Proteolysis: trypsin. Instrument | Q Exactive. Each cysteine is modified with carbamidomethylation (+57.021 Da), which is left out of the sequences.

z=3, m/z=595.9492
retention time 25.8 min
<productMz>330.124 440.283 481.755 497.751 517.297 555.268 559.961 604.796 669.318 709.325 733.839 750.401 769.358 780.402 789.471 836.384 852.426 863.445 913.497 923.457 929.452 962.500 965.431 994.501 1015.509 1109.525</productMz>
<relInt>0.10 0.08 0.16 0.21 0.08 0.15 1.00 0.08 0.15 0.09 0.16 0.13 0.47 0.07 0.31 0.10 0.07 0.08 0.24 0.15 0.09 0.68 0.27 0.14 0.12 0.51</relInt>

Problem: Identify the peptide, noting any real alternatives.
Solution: TFAEEVN[Deamidated]AAFRDSAEK
Estimated confidence: 99%

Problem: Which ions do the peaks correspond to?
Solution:
497.751 → y(9)++
555.268 → y(10)++
604.796 → y(11)++
669.318 → y(12)++
733.839 → y(13)++
769.358 → y(14)++
852.426 → y(7)
923.457 → y(8)
994.501 → y(9)
1109.525 → y(10)